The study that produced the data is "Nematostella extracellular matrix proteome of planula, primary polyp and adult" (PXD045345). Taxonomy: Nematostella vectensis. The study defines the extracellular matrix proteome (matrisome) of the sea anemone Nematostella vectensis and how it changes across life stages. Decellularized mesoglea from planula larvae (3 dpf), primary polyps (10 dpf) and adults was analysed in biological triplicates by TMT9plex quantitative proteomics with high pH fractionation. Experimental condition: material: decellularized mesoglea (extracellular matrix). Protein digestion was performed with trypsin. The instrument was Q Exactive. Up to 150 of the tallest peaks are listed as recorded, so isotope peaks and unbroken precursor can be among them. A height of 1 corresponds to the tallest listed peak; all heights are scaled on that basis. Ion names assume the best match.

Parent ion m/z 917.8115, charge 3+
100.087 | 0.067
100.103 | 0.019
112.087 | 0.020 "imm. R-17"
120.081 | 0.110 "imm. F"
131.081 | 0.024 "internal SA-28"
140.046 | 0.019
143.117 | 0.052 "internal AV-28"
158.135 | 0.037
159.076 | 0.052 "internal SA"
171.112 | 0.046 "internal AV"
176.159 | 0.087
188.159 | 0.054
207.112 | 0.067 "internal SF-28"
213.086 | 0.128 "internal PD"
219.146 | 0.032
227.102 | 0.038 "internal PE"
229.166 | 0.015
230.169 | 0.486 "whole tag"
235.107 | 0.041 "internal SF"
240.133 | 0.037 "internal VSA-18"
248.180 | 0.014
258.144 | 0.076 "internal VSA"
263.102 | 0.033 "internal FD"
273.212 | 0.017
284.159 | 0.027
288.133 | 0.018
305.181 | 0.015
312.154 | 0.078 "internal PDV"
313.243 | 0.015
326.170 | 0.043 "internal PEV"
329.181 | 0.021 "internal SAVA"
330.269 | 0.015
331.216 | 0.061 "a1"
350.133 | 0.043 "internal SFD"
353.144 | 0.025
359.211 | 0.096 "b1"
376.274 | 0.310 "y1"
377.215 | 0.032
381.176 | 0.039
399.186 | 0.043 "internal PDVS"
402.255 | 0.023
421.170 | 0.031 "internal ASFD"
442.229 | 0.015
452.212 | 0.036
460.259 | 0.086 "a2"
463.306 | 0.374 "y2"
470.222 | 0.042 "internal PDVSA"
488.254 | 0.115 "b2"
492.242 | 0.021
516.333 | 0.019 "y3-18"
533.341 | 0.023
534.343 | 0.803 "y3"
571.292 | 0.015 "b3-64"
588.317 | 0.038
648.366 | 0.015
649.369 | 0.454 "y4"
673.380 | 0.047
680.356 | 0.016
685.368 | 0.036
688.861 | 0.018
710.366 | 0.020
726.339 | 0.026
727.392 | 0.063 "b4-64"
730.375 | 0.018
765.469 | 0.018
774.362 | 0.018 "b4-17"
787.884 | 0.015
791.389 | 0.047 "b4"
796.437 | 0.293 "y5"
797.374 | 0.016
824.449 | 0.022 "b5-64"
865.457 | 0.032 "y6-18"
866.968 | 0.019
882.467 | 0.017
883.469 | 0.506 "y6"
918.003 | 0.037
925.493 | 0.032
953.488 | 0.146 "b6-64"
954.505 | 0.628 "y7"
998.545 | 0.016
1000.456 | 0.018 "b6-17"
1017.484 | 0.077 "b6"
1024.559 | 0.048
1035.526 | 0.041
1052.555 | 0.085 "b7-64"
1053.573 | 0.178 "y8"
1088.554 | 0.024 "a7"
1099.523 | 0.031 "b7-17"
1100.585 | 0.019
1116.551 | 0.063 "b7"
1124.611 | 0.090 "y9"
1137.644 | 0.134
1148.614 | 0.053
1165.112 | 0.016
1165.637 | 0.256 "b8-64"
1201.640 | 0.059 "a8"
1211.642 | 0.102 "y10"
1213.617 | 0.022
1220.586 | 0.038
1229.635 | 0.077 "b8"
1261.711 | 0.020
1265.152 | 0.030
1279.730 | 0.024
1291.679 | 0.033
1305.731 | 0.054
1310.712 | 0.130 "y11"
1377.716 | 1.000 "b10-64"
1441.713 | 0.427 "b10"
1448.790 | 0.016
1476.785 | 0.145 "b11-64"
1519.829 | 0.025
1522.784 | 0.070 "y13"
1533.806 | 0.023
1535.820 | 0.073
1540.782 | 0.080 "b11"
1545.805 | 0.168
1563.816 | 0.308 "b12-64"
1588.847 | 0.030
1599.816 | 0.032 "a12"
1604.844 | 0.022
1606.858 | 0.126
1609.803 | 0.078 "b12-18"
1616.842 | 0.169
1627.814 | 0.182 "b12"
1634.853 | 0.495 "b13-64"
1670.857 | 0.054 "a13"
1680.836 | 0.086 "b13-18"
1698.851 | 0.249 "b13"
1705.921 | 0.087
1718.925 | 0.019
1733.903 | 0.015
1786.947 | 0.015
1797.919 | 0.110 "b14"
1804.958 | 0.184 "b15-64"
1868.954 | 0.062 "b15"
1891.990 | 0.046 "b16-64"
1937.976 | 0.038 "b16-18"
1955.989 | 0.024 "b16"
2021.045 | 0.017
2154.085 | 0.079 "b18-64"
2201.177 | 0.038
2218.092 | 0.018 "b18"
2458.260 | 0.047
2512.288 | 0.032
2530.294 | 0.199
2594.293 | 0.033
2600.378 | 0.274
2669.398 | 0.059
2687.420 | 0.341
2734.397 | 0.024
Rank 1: [TMT6plex]-EEM[Oxidation]RPEVLPDVSAVASFDASK[TMT6plex]
ID confidence: 99%
Could also be: none
Modifications: a TMT 6/10/11-plex tag on the N-terminus, oxidation on M3 and a TMT 6/10/11-plex tag on K21
Matched intensity: 75%
Cleavages seen: 17 of 20
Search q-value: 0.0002
Stretches of unproven order: M3-R4, P5-E6, P9-D10